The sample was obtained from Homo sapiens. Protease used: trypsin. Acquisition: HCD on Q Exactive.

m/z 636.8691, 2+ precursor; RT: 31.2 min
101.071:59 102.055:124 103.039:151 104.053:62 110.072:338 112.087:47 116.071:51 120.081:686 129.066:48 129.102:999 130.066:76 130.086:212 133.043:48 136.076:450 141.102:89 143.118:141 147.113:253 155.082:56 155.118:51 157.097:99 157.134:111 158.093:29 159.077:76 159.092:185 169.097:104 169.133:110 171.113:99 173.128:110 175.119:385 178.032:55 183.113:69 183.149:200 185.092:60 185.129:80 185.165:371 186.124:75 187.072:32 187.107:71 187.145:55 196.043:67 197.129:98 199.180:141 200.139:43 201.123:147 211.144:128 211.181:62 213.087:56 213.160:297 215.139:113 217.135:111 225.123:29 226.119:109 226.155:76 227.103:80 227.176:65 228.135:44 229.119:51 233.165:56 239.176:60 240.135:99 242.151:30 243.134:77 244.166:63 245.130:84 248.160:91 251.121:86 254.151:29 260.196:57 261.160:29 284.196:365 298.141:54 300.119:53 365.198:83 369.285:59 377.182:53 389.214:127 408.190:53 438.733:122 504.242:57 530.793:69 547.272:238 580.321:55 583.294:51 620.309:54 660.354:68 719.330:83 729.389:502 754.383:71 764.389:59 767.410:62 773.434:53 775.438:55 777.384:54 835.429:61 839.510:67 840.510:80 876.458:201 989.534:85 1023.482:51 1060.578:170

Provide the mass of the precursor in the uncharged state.
From (m/z − 1.00728) × 2 we get 1271.724 Da.

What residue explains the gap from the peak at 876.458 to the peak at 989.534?
Measured gap 113.076 versus residue mass 113.084: a match to leucine or isoleucine (L/I).

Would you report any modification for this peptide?
Negative.

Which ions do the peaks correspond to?
112.087 immonium R-NH3 | 120.081 immonium F | 158.093 y1-NH3 | 175.119 y1 | 185.165 a2 | 213.160 b2 | 284.196 b3 | 365.198 y6++ | 389.214 y3 | 438.733 y7++ | 504.242 y4 | 530.793 y9++ | 580.321 y10++ | 729.389 y6 | 876.458 y7 | 989.534 y8 | 1060.578 y9

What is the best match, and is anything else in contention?
IVALFPKDVDR
Certainty: near certain